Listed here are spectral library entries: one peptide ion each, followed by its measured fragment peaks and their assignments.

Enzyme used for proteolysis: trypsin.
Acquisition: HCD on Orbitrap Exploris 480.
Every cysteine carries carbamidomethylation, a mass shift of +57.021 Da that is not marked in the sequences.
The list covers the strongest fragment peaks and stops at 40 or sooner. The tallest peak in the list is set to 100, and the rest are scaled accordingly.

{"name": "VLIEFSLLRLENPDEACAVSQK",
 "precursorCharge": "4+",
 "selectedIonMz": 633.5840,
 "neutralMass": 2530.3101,
 "masses": [129.103,133.044,147.114,185.166,199.182,213.088,213.161,215.140,216.099,232.076,243.135,258.147,275.173,326.246,342.132,346.676,362.206,455.289,461.275,532.313,552.757,626.366,692.345,763.382,826.485,859.510,874.415,892.425,973.553,988.554,1038.563,1039.029,1101.638,1102.599,1185.620,1215.682,1313.791,1314.676,1315.656,1427.838],
 "heights": [15,35,19,100,12,37,91,24,10,14,36,13,12,14,27,16,73,10,36,55,12,11,79,43,15,14,11,31,23,10,10,12,11,25,11,24,15,14,10,17],
 "label": ["y1-H2O","imm C(cam)","y1","a2","","internal PD","b2","internal IE-CO","internal SQ","internal AC","internal IE","y2-NH3","y2","b3","internal PDE","y6++","y3","b4","y4","y5","y10++","","y6","y7","","","y8-H2O","y8","","","","y18++","","","","","b11","","","b12"]}
Assignment confidence: 99%

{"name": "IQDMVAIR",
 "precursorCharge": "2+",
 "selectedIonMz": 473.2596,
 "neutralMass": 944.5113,
 "masses": [131.119,158.094,169.135,175.120,185.166,208.098,213.161,217.139,219.081,225.125,226.084,234.146,242.151,244.094,247.076,271.178,288.205,298.178,342.215,346.145,357.179,358.109,359.242,375.136,407.718,417.183,429.184,444.284,457.177,458.311,515.321,589.353,602.355,687.356,704.381,733.396,814.428,815.414,832.440,846.481],
 "heights": [28,2,2,16,21,5,9,2,2,9,2,4,11,7,3,5,4,2,5,5,7,3,19,2,19,6,2,14,3,15,4,35,10,2,100,17,3,25,39,4],
 "label": ["","y1-NH3","","y1","","","","","internal DM-CO","b2-NH3","","","b2","internal QD","internal DM","y2-NH3","y2","","y3-NH3","internal DMV","b3","","y3","internal QDM","y7-H2O++","internal DMVA","","","","y4","","y5","","y6-NH3","y6","","y7-H2O","y7-NH3","y7",""]}
Assignment confidence: 90%